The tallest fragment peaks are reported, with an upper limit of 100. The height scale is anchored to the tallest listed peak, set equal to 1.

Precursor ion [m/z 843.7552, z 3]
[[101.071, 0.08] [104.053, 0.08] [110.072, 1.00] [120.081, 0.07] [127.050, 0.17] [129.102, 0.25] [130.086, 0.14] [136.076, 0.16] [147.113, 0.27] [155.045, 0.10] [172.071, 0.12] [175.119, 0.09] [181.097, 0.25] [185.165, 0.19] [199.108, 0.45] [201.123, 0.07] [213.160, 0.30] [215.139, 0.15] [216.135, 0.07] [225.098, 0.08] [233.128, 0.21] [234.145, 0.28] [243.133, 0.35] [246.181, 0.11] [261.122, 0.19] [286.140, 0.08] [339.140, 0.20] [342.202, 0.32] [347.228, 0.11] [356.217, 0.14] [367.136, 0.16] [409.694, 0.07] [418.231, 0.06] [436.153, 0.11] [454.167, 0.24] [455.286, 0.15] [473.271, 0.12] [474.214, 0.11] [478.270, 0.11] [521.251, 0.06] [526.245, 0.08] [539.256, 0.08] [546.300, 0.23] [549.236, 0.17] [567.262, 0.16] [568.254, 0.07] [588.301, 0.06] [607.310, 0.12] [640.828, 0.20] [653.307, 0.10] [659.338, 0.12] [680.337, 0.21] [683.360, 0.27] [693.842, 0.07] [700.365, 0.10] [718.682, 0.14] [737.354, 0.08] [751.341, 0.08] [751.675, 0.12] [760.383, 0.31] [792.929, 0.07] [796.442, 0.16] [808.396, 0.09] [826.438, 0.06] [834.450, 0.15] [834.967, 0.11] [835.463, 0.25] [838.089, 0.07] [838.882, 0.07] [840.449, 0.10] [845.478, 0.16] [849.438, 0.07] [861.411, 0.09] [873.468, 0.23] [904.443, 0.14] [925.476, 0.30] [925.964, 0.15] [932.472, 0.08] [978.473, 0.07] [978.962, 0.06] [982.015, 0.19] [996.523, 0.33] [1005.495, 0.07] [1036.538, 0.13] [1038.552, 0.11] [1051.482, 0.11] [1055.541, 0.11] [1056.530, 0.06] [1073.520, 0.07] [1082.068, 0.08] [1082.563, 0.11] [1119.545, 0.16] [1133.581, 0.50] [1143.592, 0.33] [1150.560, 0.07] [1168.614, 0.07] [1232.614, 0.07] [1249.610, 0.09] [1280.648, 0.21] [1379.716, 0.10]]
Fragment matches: 101.071 is immonium Q; 110.072 is immonium H; 120.081 is immonium F; 175.119 is y_1; 339.140 is a_4; 367.136 is b_4; 436.153 is b_5-H2O; 454.167 is b_5; 526.245 is b_11++; 546.300 is y_5; 549.236 is b_6-H2O; 640.828 is y_11++; 680.337 is b_7; 683.360 is y_6; 693.842 is b_14++; 737.354 is b_8; 796.442 is y_7; 808.396 is b_9; 838.089 is p-NH3+++; 925.476 is y_8; 982.015 is y_18++; 996.523 is y_9; 1038.552 is y_19++; 1051.482 is b_11; 1082.068 is y_20++; 1082.563 is y_20++ isotope; 1143.592 is y_10; 1249.610 is b_13; 1280.648 is y_11; 1379.716 is y_12
Likeliest peptide: GGDHSILGAQDVVHFAELHGLNSR
Certainty: firm, 99%
Alternatives: -
Modified residues: none
Molecular formula: C109H169N35O35
Calculated mass: 2528.2520 Da
Mass error: -3.3 ppm
Explained intensity: 36%
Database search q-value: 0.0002
Order not fixed by the main ion series: G1-H4, Q10-D11, G20-S23

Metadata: Protease for the digest: trypsin. Spectra were recorded on Q Exactive HF using HCD fragmentation.